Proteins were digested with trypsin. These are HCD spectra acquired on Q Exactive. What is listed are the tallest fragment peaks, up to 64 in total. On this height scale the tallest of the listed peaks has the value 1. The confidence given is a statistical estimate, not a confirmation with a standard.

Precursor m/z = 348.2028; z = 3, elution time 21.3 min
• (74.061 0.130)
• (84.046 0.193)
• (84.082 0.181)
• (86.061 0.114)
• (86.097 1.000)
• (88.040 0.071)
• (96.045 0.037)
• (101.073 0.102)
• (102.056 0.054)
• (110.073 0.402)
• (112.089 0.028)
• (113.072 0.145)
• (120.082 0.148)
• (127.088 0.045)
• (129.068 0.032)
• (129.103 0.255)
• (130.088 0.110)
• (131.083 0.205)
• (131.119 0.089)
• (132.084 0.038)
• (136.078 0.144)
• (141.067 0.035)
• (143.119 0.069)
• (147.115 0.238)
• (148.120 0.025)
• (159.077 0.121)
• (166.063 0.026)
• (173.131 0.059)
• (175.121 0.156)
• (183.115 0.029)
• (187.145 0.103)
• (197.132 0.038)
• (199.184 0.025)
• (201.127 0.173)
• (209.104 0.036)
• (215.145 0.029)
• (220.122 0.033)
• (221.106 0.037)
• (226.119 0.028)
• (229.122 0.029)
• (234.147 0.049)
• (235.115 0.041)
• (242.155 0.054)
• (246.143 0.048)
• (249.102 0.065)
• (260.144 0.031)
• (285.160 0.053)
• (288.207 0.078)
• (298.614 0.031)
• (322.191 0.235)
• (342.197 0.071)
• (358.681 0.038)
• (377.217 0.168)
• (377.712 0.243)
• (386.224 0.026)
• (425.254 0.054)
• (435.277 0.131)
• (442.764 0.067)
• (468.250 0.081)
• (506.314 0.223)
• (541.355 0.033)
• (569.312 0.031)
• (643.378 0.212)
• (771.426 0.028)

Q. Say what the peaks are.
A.
  86.10 immonium L/I
  110.07 immonium H
  377.71 y6-NH3++
  322.19 y5++
  506.31 y4
  643.38 y5
  131.08 a2
  84.05 immonium Q-NH3
  175.12 y1
  120.08 immonium F
  435.28 y3
  74.06 immonium T
  159.08 b2
  101.07 immonium Q
  288.21 y2
  342.20 precursor-H2O+++
  442.76 y7++
  242.16 internal-LQ
  209.10 internal-HA
  141.07 b2-H2O
  260.14 b5-H2O++
  771.43 y6
  112.09 immonium R-NH3
  386.22 y6++

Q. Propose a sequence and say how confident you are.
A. GTLQHAFLR (0.99)

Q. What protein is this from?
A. BOS complex subunit NCLN (NCLN, Q969V3), residues 331 to 339.

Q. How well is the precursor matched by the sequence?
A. By calculation the m/z is 348.1979, which means an error of +14.0 ppm.

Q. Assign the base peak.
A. Peak m/z 86.097 -> immonium L/I: the immonium ion of leucine or isoleucine.

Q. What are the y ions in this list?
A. y1, y2, y3, y4, y5, y6 and y7.